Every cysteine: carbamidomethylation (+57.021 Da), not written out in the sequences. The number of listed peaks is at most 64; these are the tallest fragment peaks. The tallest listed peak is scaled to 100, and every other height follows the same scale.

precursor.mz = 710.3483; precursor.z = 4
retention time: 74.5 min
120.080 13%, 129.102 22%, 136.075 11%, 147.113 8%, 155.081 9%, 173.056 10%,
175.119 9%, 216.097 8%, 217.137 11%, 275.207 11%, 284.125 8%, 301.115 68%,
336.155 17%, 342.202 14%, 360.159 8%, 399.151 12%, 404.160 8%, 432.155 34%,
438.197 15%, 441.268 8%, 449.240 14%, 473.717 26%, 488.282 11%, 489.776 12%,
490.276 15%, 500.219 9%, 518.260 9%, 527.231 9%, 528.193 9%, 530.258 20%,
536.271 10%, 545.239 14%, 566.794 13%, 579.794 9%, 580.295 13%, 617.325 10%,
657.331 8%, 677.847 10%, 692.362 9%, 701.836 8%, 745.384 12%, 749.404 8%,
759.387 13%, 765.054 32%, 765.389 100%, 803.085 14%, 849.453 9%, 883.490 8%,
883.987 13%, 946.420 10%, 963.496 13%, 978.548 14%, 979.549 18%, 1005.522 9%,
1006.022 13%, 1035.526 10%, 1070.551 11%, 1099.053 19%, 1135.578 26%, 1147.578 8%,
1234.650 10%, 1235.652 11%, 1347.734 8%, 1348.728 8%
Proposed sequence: DGQMLPGEDEPLHALVTAN(+0.98)TMENVKK
Match probability: 0.75
Other candidates: DGQMLPGEDEPLHALVTANTMEN(+0.98)VKK (0.20)
The doubt is over which residue is modified.
Protein match: Splicing factor 1 (SF1, Q15637)
Position in protein: 192-217
Peak annotations, assuming the first: 147.113 [y1 +K], 275.207 [y2 +K], 849.453 [y7], 1035.526 [y9 +AN(+0.98)], 518.260 [y9^2+], 1235.652 [y11 +VT], 1348.728 [y12 +L], 883.987 [y16^2+], 1006.022 [y18^2+ +DE], 1070.551 [y19^2+ +E], 1099.053 [y20^2+ +G], 1147.578 [y21^2+ +P], 765.389 [y21^3+], 803.085 [y22^3+ +L], 173.056 [b2 +DG], 301.115 [b3 +Q], 432.155 [b4 +M], 545.239 [b5 +L], 129.102 [y1-H2O], 527.231 [b5-H2O], 404.160 [a4], 155.081 [int. PG], 284.125 [int. PGE], 399.151 [int. PGED]

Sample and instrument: The material is from Homo sapiens. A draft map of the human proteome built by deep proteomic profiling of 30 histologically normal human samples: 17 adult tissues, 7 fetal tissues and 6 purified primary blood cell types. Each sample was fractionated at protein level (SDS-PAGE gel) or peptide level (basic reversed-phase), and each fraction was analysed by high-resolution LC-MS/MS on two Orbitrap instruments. Conditions of this sample: clinical group: histologically normal; time: fetal; material: liver; extract: basic reversed-phase peptide fractionation; method: basic reversed-phase fractionation, LTQ Orbitrap Elite; fraction: 13. Peptides were generated by digestion with trypsin. Ion dissociation was performed by HCD.